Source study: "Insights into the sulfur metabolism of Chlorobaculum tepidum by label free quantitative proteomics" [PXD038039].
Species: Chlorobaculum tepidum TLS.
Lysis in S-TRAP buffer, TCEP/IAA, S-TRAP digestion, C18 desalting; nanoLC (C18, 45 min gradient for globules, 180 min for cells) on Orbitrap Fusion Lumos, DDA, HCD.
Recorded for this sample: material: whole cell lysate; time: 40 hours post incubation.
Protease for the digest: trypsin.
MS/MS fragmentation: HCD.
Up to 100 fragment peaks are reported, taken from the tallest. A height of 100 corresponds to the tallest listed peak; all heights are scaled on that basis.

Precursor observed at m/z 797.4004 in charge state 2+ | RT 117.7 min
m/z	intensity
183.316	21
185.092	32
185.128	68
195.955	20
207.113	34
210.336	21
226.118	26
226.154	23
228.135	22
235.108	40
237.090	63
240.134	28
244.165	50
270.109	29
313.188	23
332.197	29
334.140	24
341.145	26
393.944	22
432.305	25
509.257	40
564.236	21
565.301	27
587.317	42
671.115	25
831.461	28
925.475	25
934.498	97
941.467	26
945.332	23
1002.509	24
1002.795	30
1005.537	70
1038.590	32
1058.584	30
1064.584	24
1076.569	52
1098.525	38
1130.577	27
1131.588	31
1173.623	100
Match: ADFSPAAGQALFSSPK (prob. 90%)
Formula: C72H108N18O23 | Theoretical neutral mass: 1592.7835 Da | Intensity explained: 39% | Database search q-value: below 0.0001 | Protein match: Peptidyl-prolyl cis-trans isomerase, PpiC-type (CT0203, Q8KFW7) | Residues: 300-315 | Measured neutral mass: 1592.786 Da | Residues whose order the peaks leave open: A1-F3, G8-L11, F12-S14, P15-K16
Fragment assignments:
226.15  y2-18
240.13  int. PAA
244.17  y2
313.19  y3-18
332.20  int. ALF
334.14  b3
565.30  y5
587.32  y12^2
934.50  y9
1005.54  y10
1076.57  y11
1173.62  y12